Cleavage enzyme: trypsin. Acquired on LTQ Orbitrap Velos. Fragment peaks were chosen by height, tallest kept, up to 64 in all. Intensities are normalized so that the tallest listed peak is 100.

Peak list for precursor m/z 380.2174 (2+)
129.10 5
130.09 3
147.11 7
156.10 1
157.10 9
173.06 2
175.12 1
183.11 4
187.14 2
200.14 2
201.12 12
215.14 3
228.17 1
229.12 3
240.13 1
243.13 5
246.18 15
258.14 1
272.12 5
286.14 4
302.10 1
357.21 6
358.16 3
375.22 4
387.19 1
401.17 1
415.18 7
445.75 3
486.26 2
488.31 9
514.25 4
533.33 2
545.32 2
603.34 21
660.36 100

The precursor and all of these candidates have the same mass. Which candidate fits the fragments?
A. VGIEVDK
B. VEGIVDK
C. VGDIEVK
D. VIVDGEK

C
b and y ion matches: 4 for A, 4 for B, 9 for C and 2 for D.

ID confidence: 99%
Assigned peaks:
m/z 129.10: a_2+
m/z 130.09: y_1-NH3+
m/z 147.11: y_1+
m/z 157.10: b_2+
m/z 173.06: internal GD
m/z 201.12: internal DI-CO
m/z 215.14: internal IE-CO
m/z 228.17: y_2-H2O+
m/z 229.12: internal DI
m/z 243.13: internal IE
m/z 246.18: y_2+
m/z 272.12: b_3+
m/z 286.14: internal GDI
m/z 357.21: y_3-H2O+
m/z 358.16: internal DIE
m/z 375.22: y_3+
m/z 415.18: internal GDIE
m/z 486.26: a_5+
m/z 488.31: y_4+
m/z 514.25: b_5+
m/z 603.34: y_5+
m/z 660.36: y_6+